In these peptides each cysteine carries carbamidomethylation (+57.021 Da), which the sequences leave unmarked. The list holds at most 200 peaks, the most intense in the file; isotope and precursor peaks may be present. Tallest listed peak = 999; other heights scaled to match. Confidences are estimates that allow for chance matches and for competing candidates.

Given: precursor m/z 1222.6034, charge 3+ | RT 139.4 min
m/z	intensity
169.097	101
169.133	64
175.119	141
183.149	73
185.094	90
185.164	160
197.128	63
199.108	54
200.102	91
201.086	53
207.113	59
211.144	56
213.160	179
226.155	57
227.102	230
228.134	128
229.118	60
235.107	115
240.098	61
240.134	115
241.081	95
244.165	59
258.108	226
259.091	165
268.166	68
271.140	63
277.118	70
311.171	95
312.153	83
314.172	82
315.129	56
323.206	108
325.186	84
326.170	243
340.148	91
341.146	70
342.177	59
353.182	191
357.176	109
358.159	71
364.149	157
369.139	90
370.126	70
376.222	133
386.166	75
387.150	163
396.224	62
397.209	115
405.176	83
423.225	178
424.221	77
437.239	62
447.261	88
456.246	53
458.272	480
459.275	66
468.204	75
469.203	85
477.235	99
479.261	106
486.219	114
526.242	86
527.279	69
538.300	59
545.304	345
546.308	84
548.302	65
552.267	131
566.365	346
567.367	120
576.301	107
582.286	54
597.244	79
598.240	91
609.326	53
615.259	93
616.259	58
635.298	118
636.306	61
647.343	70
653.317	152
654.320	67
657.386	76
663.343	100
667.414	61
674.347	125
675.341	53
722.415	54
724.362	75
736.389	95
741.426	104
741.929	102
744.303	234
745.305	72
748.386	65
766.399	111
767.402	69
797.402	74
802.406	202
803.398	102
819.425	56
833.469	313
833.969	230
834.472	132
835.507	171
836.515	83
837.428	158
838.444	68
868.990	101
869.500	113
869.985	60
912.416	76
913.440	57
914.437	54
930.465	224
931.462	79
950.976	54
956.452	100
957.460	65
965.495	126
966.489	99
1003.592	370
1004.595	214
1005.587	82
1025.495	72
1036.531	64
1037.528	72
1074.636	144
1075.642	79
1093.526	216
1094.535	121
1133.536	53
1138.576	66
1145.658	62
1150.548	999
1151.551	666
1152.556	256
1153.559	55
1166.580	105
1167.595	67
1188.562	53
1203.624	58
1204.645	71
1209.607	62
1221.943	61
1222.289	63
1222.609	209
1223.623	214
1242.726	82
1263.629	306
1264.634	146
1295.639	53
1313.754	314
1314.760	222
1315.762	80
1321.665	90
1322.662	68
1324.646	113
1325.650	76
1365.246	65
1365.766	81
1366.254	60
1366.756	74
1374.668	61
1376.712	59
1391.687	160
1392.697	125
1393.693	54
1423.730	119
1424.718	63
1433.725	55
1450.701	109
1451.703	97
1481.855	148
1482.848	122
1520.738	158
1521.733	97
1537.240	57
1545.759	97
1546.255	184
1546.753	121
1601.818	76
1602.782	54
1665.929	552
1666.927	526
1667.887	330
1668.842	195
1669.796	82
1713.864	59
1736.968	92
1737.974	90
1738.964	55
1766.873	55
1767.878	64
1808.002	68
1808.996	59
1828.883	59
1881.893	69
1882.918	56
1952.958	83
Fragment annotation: y1 +R (175.12), y4 +PSV (458.27), y5 +S (545.30), y6 +E (674.35), y8 +QQ (930.47), y9 +Y (1093.53), y10 +G (1150.55), y11 +I (1263.63), y12 +Q (1391.69), y13 +E (1520.74), y15 +VF (1766.87), y16 +D (1881.89), y17 +A (1952.96), y27++ (1545.76), b2 +LV (213.16), b3 +Y (376.22), b4 +A (447.26), b5 +E (576.30), b7 +PE (802.41), b15 (1713.86), y8-NH3 (913.44), y10-NH3 (1133.54), y12-NH3 (1374.67), y20-H2O++ (1138.58), y27-NH3++ (1537.24), a2 (185.16), precursor+++ (1222.61), internal PEN (341.15), internal YAE (364.15), internal QQE (386.17), internal FEQ (405.18), internal PENQ (469.20), y4 isotope (459.28), y5 isotope (546.31), y8-NH3 isotope (914.44), y8 isotope (931.46), y9 isotope (1094.54), y10 isotope (1151.55), y10 2nd isotope (1152.56), y10 3rd isotope (1153.56), y11 isotope (1264.63), y12 isotope (1392.70), y12 2nd isotope (1393.69), y13 isotope (1521.73), y27++ isotope (1546.26), y27++ 2nd isotope (1546.75), y15 isotope (1767.88)
Proposed sequence: LVYAEPENQEAKDLLADVFEQIGYQQESPSVR
Posterior probability: 99%
Other possibilities: none found
Calculated monoisotopic mass: 3664.7897 Da
Mass error: -0.4 ppm
Explained intensity: 32%
Bonds covered: 18 of 31
Observed mass: 3664.788 Da

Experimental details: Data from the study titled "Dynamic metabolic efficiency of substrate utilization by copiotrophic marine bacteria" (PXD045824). The study covers Alteromonas macleodii and Ruegeria pomeroyi DSS-3. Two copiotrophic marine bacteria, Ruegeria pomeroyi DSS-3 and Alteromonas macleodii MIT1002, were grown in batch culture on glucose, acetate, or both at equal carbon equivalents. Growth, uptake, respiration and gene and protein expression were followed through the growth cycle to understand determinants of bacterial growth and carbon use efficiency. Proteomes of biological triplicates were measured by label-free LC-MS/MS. The sample: strain: DSS-3; material: cells; medium: glucose + acetate. Protein digestion was performed with trypsin. The mass spectrometer used for acquisition was Orbitrap Fusion.